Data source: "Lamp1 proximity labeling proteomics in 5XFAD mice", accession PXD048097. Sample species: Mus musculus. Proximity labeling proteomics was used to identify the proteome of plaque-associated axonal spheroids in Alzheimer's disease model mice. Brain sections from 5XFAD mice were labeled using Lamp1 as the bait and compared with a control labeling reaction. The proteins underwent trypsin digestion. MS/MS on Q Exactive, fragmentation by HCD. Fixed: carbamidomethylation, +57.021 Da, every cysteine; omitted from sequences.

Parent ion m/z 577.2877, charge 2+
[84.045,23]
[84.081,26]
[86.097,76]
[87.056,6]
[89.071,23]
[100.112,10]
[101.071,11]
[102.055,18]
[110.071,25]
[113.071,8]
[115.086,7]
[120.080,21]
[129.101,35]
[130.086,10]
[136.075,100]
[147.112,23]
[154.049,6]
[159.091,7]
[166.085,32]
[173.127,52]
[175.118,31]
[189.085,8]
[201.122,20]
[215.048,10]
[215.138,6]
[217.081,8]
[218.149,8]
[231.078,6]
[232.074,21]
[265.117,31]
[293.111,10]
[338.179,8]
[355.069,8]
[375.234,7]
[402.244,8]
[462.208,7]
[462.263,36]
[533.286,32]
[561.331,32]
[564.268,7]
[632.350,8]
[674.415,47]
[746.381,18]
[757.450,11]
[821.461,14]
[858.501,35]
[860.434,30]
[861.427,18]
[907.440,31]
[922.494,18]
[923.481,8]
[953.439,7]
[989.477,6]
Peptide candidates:
1. ACTM[+15.9949]LVSSLR (prob. 99%)
Modifications: oxidation on M4
Formula: C46H84N14O16S2
Mass error: -2.0 ppm
Assignments: [(86.097, "immonium L/I"), (175.118, "y1"), (232.074, "b2"), (375.234, "y3"), (462.263, "y4"), (561.331, "y5"), (674.415, "y6"), (757.450, "y7-CH4SO"), (821.461, "y7"), (858.501, "y8-CH4SO"), (922.494, "y8")]